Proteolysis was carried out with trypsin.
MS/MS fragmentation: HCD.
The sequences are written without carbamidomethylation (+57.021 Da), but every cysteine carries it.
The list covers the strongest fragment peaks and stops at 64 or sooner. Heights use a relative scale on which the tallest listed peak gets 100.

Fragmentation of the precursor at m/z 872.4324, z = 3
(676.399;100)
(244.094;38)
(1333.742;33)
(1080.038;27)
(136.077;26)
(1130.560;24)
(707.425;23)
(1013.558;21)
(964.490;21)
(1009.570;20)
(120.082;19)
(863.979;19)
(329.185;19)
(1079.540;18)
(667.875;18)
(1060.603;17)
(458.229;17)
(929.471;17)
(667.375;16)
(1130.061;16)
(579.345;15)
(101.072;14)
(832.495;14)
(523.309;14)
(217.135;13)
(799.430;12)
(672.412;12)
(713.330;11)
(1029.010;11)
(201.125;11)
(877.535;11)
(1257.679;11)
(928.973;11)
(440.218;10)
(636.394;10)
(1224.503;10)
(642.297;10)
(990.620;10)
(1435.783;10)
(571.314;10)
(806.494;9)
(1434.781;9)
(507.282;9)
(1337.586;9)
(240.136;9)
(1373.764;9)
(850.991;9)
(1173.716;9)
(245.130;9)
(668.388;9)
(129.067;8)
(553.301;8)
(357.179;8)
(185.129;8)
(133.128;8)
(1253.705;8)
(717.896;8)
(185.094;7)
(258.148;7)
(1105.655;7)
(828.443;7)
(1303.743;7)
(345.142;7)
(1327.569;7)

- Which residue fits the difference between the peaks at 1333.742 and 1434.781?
  The residue mass of threonine (T) is 101.048, which matches the gap of 101.039.

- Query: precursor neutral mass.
  Result 2614.275 Da; calc: (m/z − 1.00728) × 3.

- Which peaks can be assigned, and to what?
  a2: 101.072
b2: 129.067
Y immonium: 136.077
b3: 244.094
a4: 329.185
b4: 357.179
b5-H2O: 440.218
b5: 458.229
y4: 523.309
y5: 636.394
y12(2+): 667.375
y12(2+) iso1: 667.875
y6: 707.425
y13(2+): 717.896
y14(2+): 799.430
y7: 806.494
y8: 877.535
y17(2+): 928.973
y17(2+) iso1: 929.471
y18(2+): 964.490
y9: 990.620
y19(2+): 1029.010
y20(2+): 1079.540
y20(2+) iso1: 1080.038
y10: 1105.655
y21(2+): 1130.061
y21(2+) iso1: 1130.560
y12: 1333.742
y13: 1434.781
y13 iso1: 1435.783

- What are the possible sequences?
  GADLTTEADSGYTPMDLAVALGYRK
Confidence in the match: 99%
Other contenders: none found

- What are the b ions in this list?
  b2, b3, b4 and b5.